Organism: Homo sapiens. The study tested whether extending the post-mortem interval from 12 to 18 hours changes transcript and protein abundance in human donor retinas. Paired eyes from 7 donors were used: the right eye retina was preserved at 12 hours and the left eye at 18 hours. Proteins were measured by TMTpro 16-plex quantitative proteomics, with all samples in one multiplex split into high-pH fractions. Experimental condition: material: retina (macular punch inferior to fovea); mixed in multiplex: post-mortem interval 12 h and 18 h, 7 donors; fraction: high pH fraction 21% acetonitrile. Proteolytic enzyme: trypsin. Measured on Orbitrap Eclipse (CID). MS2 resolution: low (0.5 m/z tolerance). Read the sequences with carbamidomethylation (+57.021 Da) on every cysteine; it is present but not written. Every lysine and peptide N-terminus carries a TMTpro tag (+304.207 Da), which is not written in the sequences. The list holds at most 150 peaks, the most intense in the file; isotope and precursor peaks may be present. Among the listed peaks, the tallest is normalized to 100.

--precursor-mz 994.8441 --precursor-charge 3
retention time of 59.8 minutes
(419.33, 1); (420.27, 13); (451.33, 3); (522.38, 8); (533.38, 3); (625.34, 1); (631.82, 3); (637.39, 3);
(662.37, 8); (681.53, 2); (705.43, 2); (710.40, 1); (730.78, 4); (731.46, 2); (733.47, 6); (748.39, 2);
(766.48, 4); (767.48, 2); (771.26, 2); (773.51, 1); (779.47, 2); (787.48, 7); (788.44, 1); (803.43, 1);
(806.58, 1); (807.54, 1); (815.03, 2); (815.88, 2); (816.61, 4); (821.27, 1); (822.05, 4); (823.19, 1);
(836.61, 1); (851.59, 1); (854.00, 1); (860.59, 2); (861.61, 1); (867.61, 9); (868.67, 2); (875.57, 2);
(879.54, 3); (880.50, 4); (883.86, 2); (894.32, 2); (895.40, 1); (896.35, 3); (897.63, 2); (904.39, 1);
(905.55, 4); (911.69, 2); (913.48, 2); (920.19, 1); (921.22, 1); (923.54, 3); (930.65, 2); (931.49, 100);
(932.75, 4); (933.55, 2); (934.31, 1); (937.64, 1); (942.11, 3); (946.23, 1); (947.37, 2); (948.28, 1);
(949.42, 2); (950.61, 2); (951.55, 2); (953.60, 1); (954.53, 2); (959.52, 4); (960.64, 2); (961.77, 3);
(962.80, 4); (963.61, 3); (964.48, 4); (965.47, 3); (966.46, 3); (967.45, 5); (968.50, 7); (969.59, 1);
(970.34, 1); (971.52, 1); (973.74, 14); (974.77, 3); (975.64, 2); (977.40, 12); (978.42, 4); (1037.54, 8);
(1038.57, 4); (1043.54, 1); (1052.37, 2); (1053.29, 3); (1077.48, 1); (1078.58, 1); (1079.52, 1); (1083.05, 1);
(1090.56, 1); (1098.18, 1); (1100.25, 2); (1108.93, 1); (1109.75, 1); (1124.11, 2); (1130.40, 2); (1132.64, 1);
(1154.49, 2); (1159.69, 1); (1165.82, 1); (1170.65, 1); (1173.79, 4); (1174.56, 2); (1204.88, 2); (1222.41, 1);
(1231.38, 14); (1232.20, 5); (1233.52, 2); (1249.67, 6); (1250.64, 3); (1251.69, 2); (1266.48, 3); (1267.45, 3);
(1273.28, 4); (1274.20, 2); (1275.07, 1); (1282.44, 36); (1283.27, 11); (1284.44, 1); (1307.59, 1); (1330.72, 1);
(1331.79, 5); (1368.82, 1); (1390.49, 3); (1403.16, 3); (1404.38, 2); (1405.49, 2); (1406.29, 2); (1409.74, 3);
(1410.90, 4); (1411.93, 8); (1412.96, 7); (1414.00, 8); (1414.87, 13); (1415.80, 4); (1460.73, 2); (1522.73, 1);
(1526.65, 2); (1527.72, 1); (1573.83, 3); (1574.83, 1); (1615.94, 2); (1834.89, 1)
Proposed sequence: DPVQCSRDVVICPDASLEDAK - 99%
Monoisotopic mass: 2981.5084 Da
Precursor mass error: +0.7 ppm
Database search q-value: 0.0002
From protein: Parkinson disease protein 7 (PARK7, Q99497)
Position in protein: 42-62
Measured neutral mass: 2981.510 Da
Order taken from the database: P2-D8, V9-I11, P13-D14
Peak annotations:
b1	420.27
y1	451.33
y2	522.38
b8²⁺	631.82
y3	637.39
y10²⁺	705.43
y4-H2O	748.39
y4	766.48
y4 M+1	767.48
b11²⁺	787.48
b12²⁺	867.61
y5	879.54
y6	966.46
b14²⁺	973.74
y7	1037.54
y7 M+1	1038.57
b18²⁺	1173.79
b19²⁺	1231.38
y9	1249.67
y9 M+1	1250.64
y20²⁺	1282.44
y10	1409.74
b11	1573.83
b11 M+1	1574.83